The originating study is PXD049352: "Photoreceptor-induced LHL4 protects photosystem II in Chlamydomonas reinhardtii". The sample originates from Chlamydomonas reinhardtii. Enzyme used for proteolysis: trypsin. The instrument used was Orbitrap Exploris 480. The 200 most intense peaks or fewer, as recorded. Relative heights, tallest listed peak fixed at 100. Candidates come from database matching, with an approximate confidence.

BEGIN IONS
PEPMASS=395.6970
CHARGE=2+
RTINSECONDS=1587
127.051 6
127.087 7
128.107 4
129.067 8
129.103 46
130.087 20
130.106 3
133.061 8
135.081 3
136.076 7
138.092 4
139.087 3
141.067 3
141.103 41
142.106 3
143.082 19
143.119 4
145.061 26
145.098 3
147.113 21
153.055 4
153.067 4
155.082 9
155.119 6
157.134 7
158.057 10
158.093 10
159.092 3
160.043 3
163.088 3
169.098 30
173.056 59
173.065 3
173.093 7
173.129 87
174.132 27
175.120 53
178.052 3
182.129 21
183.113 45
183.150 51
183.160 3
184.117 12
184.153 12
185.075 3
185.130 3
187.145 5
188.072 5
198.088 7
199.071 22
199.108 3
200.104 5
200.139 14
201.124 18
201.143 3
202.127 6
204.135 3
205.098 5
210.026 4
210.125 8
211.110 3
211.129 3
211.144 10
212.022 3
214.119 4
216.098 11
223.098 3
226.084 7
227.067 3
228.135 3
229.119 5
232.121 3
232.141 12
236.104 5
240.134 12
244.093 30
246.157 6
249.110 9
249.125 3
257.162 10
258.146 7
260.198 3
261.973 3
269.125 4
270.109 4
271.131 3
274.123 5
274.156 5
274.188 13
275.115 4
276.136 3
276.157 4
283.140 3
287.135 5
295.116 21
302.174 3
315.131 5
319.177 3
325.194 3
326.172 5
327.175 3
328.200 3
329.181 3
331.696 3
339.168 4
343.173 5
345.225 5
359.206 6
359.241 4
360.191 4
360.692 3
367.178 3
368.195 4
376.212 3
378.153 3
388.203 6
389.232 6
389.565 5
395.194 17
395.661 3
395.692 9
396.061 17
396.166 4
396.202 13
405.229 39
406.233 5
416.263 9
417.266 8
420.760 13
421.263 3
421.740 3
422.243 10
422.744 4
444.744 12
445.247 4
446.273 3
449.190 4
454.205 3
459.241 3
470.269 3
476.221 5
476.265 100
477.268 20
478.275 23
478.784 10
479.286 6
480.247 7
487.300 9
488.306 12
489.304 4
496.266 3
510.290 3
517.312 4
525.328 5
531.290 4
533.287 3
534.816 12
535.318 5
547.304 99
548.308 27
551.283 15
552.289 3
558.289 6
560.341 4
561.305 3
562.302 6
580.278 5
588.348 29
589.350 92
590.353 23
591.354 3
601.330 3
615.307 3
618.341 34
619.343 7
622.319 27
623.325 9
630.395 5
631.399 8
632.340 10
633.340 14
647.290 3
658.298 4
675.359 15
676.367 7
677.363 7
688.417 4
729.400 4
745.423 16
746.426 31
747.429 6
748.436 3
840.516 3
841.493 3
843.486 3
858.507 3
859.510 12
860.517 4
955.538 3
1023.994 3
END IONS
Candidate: N[+0.9840]GAAAMVR (almost certain)
Calculated mass: 789.3803 Da
Mass error: -1.1 ppm
Intensity explained: 29%
Bonds covered: 7 of 7
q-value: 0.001
Observed mass: 789.379 Da
Explained peaks:
- y4, 476.265
- y5, 547.304
- b2, 173.056
- y1, 175.120
- y3, 405.229
- y6, 618.341
- b3, 244.093
- y5 M+1, 548.308
- a2, 145.061
- y4 M+1, 477.268
- y7, 675.359
- y2, 274.188
- a3, 216.098
- y1-NH3, 158.093
- y2-NH3, 257.162
- b3-H2O, 226.084
- y6 M+1, 619.343
- y7 M+1, 676.367
- y3-NH3, 388.203
- internal AAM, 274.123
- a4, 287.135
- y5^2, 274.156
- y3 M+1, 406.233
- b4, 315.131
- internal GAA, 200.104
- internal AAA, 214.119
- y4-NH3, 459.241
- b3-NH3, 227.067